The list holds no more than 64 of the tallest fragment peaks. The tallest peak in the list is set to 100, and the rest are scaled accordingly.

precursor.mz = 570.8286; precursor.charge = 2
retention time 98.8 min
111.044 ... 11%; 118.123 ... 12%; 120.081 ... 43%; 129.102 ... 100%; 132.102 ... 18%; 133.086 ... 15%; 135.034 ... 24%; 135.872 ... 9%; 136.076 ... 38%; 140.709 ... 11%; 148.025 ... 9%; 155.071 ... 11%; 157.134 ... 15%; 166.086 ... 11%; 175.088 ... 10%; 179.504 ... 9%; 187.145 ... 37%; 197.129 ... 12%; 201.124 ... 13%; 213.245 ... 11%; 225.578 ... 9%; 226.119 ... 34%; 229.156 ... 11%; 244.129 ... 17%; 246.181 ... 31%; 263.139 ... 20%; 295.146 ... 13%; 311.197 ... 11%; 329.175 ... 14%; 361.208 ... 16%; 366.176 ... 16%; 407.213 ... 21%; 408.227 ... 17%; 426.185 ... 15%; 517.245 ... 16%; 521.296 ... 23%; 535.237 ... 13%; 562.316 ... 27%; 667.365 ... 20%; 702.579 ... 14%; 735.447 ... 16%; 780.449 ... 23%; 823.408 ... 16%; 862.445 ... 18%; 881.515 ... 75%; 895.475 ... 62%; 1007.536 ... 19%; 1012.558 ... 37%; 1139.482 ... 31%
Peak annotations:
246.181 → y(2) +KV
361.208 → y(3) +D
881.515 → y(7)
1012.558 → y(8) +M
407.213 → b(3) +KMF
667.365 → b(5) +FL
780.449 → b(6) +I
895.475 → b(7) +D
229.156 → y(2)-17
562.316 → precursor-17^2+
408.227 → int(FFL)
426.185 → int(MFF)
120.081 → F immonium
Top candidate: KMFFLIDKV
ID confidence: 99%
Modifications: none
Elemental formula: C56H89N11O12S
Theoretical neutral mass: 1139.6413 Da
Precursor error: +1.2 ppm
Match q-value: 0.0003
From protein: Interferon-induced GTP-binding protein Mx1 (MX1, P20591)
Neutral mass: 1139.643 Da
Residues whose order the peaks leave open: F4-L5, K8-V9

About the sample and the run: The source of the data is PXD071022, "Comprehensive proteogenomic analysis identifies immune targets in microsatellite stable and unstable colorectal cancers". In terms of species, the sample is from Homo sapiens. Recorded for this sample: material: primary tumor tissue (rectum); clinical group: rectum adenocarcinoma; extract: HLA class I peptides (W6/32 immunoprecipitation). No protease was used to prepare these peptides. Measured on Orbitrap Ascend.